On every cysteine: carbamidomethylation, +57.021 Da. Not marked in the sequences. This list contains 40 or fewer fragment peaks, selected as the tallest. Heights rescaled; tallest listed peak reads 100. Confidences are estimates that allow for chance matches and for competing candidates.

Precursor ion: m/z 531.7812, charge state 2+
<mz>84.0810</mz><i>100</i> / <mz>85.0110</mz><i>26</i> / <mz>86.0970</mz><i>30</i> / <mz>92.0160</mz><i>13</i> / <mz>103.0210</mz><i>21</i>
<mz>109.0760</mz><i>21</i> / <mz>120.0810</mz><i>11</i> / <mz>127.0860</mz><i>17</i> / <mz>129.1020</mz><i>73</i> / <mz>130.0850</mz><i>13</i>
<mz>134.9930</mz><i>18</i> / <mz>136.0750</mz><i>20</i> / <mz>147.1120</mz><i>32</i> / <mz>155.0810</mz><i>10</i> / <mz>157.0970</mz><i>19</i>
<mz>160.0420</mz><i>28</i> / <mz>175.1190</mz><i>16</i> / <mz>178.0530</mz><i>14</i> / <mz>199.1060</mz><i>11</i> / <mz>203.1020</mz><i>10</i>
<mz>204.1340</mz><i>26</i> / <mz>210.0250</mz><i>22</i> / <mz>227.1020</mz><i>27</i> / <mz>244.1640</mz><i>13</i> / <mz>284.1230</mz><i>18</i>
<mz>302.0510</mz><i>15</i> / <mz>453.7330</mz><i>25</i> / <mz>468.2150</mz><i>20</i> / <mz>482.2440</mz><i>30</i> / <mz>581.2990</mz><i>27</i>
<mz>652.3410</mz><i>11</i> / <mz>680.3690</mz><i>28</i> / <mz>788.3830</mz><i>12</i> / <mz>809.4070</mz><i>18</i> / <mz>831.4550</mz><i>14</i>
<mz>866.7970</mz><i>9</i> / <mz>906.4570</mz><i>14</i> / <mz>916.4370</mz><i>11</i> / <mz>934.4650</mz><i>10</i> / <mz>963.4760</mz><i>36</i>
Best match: none found
Observed mass: 1061.548 Da

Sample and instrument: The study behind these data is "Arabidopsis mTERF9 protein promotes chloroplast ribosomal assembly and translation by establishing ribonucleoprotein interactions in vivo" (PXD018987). Organism of origin: Arabidopsis thaliana. Digestion enzyme: trypsin. The data come from Q Exactive.